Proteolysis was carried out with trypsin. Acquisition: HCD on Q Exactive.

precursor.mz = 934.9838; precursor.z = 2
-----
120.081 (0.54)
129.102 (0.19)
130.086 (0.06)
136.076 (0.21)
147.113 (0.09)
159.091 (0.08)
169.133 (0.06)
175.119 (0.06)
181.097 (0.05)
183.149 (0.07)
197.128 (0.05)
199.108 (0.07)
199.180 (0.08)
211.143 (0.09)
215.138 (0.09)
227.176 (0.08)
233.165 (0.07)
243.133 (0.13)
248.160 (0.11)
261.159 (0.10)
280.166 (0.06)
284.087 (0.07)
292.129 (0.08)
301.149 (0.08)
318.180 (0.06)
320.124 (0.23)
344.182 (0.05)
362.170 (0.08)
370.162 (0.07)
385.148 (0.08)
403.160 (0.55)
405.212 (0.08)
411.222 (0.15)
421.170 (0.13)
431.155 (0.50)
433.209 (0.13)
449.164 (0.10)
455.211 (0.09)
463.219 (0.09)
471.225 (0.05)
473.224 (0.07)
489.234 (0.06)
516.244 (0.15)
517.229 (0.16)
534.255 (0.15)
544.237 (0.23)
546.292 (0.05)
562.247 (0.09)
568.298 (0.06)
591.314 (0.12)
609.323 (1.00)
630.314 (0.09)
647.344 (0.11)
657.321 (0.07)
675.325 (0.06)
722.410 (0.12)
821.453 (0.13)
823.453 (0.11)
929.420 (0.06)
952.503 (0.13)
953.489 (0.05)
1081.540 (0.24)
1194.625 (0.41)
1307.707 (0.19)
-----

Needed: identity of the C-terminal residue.
It is lysine (K).

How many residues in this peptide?
It has 16 residues.

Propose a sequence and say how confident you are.
EN(deam)GFLILEETLPTYTK - 98%

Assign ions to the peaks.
{"y5": 609.323, "imm F": 120.081, "b4-H2O": 431.155, "y10": 1194.625, "y9": 1081.540, "b5-H2O": 544.237, "int. N(deam)GF": 320.124, "imm Y": 136.076, "y11": 1307.707, "y1-H2O": 129.102, "a5": 534.255, "y3": 411.222, "y8": 952.503, "int. N(deam)GFL": 433.209, "int. LE": 243.133, "a4": 421.170, "y5-H2O": 591.314, "y6": 722.410, "y2": 248.160, "y7": 823.453, "int. FL": 261.159, "b4": 449.164, "int. TL": 215.138, "int. LP": 211.143, "y1": 147.113, "b5": 562.247, "int. PTYT": 463.219, "int. LI-CO": 199.180, "int. LI": 227.176, "int. PTY": 362.170, "b3-H2O": 284.087, "int. FL-CO": 233.165, "int. LP-CO": 183.149, "int. PT": 199.108, "int. LEET": 473.224, "b6-H2O": 657.321, "y1-NH3": 130.086, "int. GFL": 318.180, "int. ETL": 344.182, "int. TL-H2O": 197.128, "int. PT-H2O": 181.097}

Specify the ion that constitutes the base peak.
Peak at m/z 609.323, assigned y5: the last 5 residues (PTYTK), charge 1+.

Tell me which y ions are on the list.
y1, y2, y3, y5, y6, y7, y8, y9, y10 and y11.